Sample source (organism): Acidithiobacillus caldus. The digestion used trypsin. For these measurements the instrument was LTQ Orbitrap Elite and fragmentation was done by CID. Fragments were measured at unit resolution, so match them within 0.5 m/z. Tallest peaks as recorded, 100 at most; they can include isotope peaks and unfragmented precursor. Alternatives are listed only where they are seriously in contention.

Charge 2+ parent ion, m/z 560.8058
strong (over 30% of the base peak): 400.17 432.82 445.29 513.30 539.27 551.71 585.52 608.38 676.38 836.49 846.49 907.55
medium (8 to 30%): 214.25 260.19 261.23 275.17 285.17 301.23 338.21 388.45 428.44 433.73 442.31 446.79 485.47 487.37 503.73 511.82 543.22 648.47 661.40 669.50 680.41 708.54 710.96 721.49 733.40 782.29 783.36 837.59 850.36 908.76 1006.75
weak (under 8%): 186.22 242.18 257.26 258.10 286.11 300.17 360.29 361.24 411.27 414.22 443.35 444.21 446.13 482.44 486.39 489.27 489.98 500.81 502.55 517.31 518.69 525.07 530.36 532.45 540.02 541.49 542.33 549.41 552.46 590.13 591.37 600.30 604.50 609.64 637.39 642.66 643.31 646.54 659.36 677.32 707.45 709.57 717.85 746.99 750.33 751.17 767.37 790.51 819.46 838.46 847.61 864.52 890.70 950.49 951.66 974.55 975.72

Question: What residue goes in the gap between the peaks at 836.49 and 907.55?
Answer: The match is alanine (A): gap 71.06, residue mass 71.04.

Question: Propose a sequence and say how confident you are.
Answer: [+43.0058]-AVADLYGLQK, probability 90%

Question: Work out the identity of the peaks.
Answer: a2 186.22 | b2 214.25 | y2 275.17 | b3 285.17 | y3 388.45 | b4 400.17 | y4 445.29 | y4 iso1 446.13 | y9^2 503.73 | b5 513.30 | precursor-18^2 551.71 | y5-17 591.37 | y5 608.38 | b6 676.38 | b6 iso1 677.32 | y6 721.49 | b7 733.40 | y7-17 819.46 | y7 836.49 | y7 iso1 837.59 | b8 846.49 | b8 iso1 847.61 | y8 907.55 | b9 974.55 | b9 iso1 975.72 | y9 1006.75

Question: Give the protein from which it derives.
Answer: Heterodisulfide reductase subunit A (hdrA, A0A088S9J9), residues 330 to 339.

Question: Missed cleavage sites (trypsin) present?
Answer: No.

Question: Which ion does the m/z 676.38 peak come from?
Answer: m/z 676.38: b6, the first 6 residues (AVADLY), charge 1+.

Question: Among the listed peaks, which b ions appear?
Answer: b2, b3, b4, b5, b6, b7, b8 and b9.